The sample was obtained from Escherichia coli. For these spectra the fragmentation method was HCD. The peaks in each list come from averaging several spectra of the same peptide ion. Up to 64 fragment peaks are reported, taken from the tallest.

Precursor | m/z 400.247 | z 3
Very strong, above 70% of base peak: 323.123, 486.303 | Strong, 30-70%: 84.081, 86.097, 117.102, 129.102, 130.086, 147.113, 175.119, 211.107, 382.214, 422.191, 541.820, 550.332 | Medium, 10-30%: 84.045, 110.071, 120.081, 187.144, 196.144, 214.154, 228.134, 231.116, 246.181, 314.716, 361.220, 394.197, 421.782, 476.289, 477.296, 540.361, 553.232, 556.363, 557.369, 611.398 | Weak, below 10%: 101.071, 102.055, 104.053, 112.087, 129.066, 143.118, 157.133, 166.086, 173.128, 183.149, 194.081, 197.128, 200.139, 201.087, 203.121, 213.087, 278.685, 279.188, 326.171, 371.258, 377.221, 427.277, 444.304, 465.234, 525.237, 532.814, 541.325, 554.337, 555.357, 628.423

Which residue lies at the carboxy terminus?
That is arginine (R).

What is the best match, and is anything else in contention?
VQETIAIIRR
Chance of being right: 99%

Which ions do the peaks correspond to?
ion	m/z
y8(2+)	486.303
y1	175.119
immonium L/I	86.097
y9-17(2+)	541.820
y9(2+)	550.332
b2-17	211.107
y7(2+)	421.782
y8-18(2+)	477.296
b2	228.134
y5-17	611.398
immonium E-18	84.045
y5(2+)	314.716
y4-17	540.361
y9-18(2+)	541.325
y5	628.423
y3-17	427.277
a2	200.139
y6(2+)	371.258
immonium R-17	112.087
immonium Q	101.071
y3	444.304
immonium E	102.055

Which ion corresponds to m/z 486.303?
Peak at m/z 486.303, assigned y8(2+): the last 8 residues (ETIAIIRR), charge 2+.

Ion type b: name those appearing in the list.
b2.